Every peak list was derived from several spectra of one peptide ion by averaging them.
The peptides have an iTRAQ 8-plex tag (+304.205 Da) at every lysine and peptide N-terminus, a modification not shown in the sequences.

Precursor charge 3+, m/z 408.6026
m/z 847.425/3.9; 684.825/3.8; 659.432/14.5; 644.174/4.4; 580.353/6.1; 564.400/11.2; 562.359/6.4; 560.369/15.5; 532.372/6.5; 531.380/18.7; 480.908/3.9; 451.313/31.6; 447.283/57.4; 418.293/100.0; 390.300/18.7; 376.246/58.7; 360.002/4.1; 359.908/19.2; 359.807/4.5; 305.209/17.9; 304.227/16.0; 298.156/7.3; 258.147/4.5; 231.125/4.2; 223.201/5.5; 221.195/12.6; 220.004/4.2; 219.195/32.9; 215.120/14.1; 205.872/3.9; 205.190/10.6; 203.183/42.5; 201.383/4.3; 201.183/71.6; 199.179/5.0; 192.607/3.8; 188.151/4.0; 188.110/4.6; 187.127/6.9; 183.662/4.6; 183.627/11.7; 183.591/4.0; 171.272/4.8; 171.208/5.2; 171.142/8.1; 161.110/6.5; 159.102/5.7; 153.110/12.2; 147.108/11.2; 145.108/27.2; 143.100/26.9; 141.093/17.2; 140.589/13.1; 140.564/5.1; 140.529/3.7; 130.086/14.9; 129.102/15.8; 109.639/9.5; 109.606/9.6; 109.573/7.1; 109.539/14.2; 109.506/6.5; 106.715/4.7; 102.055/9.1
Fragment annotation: y1 = 451.31 | y2 = 564.40 | b1 = 376.25 | b2 = 447.28 | intact tag = 305.21
Candidate: AAAAAIK (80%) or AAAAALK (15%)
I/L variants: identical fragment masses.

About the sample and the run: The material is from Arabidopsis thaliana. MS2 fragmentation method: HCD.